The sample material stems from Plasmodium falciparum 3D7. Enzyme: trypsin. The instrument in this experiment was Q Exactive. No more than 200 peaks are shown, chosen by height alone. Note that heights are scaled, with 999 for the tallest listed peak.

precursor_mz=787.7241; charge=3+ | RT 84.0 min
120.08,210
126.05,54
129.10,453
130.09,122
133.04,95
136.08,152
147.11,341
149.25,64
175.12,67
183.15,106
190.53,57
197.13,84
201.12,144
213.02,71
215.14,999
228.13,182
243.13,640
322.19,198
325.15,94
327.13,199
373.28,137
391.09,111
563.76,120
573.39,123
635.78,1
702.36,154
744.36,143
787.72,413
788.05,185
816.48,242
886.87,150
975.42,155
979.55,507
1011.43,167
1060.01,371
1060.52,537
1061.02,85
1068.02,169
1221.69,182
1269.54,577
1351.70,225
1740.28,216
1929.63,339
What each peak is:
y1: 147.11
y3: 373.28
y5: 573.39
y7: 816.48
y8: 979.55
y10: 1221.69
y17++: 1060.01
b2: 243.13
b10: 1269.54
y1-H2O: 129.10
y1-NH3: 130.09
a2: 215.14
int(IS): 201.12
int(C[Carbamidomethyl]DD): 391.09
imm C(cam): 133.04
imm Y: 136.08
Sequence: IEC[Carbamidomethyl]DDKIHEEIYNEISLLK [0.90]
Theoretical neutral mass: 2360.1570 Da | Precursor error: -2.8 ppm | Cleavages seen: 8 of 18 | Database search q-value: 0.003 | Source protein: Calcium-dependent protein kinase 1 (CDPK1, P62344) | Protein's organism: Plasmodium falciparum | Measured neutral mass: 2360.150 Da